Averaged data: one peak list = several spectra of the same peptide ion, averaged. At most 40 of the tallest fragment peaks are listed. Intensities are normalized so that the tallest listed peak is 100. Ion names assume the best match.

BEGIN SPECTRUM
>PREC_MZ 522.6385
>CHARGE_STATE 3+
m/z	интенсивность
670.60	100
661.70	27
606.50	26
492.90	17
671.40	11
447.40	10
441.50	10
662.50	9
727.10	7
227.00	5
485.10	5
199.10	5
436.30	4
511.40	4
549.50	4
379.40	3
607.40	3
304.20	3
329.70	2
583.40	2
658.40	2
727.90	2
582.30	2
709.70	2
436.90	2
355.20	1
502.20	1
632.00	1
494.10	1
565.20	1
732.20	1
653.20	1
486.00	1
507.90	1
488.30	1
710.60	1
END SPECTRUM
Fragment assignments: 304.20 y2, 658.40 y5, 329.70 y5++, 379.40 y6++, 436.30 y7++, 492.90 y8++, 549.50 y9++, 606.50 y10++, 670.60 y11++, 447.40 y11+++, 727.10 y12++, 485.10 y12+++, 227.00 b2, 199.10 a2, 661.70 y11-H2O++ or y11-NH3++
Top hit: LLQNLLNVPKEER (99%)
Chemical formula: C69H120N20O21
Explained intensity: 79%
Protein's organism: Escherichia coli
Residues the ladder does not order: P9-E11, E12-R13

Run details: Taxon: Escherichia coli. Fragmentation was carried out by CID. Fragment m/z values are accurate only to about 0.5.